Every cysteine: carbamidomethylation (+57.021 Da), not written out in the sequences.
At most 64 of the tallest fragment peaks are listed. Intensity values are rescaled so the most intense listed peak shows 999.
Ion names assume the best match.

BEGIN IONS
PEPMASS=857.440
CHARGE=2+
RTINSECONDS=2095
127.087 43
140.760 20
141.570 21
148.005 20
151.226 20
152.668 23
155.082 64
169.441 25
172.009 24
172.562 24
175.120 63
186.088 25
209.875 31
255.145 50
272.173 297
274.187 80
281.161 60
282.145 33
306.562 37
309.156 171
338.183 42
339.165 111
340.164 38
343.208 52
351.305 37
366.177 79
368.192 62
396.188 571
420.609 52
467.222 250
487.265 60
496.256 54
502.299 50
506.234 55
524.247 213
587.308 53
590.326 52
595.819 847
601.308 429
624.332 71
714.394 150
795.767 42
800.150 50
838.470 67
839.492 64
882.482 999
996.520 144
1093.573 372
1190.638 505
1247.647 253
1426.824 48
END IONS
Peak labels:
175.12  y1 +R
272.17  y2 +P
343.21  y3 +A
487.27  y5 +GS
601.31  y6 +N
714.39  y7 +I
882.48  y9 +PA
996.52  y10 +N
1093.57  y11 +P
1190.64  y12 +P
595.82  y12^2
1247.65  y13 +G
624.33  y13^2
282.15  b3 +(-17.03)-QAV
339.17  b4 +G
396.19  b5 +G
467.22  b6 +A
524.25  b7 +G
255.15  y2-NH3
587.31  y12-NH3^2
506.23  b7-H2O
155.08  a2
368.19  a5
496.26  a7
186.09  int(GGA)
309.16  int(PPN)
366.18  int(GPPN)
Matches:
* (-17.03)-QAVGGAGPPNPAINGSAPR: 0.99
Mods: cyclisation to pyroglutamate on the N-terminus
Formula: C73H116N24O24
Organism: Homo sapiens
Precursor neutral mass: 1712.865 Da
Stretches of unproven order: Q1-V3, P11-A12, G15-S16

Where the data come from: organism=Homo sapiens. Protein digestion was performed with trypsin. The peptide ions were fragmented by HCD.